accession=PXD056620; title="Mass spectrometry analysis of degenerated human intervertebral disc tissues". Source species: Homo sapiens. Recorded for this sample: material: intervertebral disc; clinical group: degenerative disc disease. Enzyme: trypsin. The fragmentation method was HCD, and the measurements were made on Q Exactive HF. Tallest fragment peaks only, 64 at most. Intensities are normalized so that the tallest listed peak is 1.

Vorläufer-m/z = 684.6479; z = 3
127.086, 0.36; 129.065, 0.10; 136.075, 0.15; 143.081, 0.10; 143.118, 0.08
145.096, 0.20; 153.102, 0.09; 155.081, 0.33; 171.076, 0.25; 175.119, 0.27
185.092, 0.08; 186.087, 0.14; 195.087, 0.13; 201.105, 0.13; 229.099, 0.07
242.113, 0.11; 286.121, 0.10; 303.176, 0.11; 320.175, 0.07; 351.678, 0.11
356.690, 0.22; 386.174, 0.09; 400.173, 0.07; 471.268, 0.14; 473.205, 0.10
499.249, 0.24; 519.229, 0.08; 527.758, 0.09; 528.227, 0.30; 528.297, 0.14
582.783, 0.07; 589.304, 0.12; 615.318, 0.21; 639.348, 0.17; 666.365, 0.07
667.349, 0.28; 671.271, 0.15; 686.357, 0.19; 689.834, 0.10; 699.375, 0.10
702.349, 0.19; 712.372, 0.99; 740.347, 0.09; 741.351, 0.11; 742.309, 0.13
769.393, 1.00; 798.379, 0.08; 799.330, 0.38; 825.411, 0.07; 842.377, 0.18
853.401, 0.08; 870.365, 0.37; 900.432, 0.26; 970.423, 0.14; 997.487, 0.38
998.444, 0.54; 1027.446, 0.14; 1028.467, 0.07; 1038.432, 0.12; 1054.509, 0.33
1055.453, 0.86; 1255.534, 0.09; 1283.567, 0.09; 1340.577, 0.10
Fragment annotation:
  769.393 y9
  712.372 y8
  1055.453 b11
  799.330 b8
  997.487 y11
  870.365 b9
  127.086 int(GP-CO)
  1054.509 y12
  155.081 int(GP)
  528.227 b11++
  175.119 y1
  900.432 y10
  499.249 y11++
  356.690 y8++
  615.318 y7
  842.377 a9
  671.271 b6
  528.297 y6
  471.268 y5
  186.087 a2
  742.309 b7
  201.105 int(PM-CO)
  1038.432 b11-NH3
  242.113 int(GPS)
  303.176 y3
  286.121 int(GPM)
  129.065 a1
  1340.577 b14
  527.758 y12++
  185.092 int(PS)
  519.229 b11-H2O++
  853.401 y19-H2O++
  229.099 int(PM)
  582.783 y13-H2O++
  400.173 b8++
Sequence: [Formyl]-QGDRGEAGAQGPMGPSGPAGAR 80%; else anything else 20%
Neutral mass: 2050.922 Da